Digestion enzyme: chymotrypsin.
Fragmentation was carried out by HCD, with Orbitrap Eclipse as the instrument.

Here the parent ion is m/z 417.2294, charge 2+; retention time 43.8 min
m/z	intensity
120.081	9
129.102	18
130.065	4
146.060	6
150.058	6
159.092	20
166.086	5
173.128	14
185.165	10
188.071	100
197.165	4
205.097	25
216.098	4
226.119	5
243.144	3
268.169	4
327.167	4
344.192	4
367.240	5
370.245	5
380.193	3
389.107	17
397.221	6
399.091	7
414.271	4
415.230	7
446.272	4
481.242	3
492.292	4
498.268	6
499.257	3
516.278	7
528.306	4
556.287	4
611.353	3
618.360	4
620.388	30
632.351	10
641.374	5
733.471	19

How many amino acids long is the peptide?
Its length is 7 residues.

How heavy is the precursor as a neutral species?
The m/z less the proton mass (1.00728), all multiplied by 2, is 832.444 Da.

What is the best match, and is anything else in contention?
TNKATLW
Confidence in the match: 0.99

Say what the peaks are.
159.092 [immonium W], 205.097 [y1], 216.098 [b2], 327.167 [b3-NH3], 344.192 [b3], 397.221 [b4-H2O], 414.271 [int. KATL], 415.230 [b4], 498.268 [b5-H2O], 516.278 [b5], 611.353 [b6-H2O], 618.360 [y5]

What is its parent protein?
Putative cytosolic acyl coenzyme A thioester hydrolase-like (ACOT7L, Q6ZUV0), residues 77 to 83; it is shared, with other genes numbering 1.

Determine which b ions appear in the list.
b2, b3, b4 and b5.

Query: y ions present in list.
y1 and y5.

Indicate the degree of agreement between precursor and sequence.
-0.1 ppm, based on a calculated m/z of 417.2294.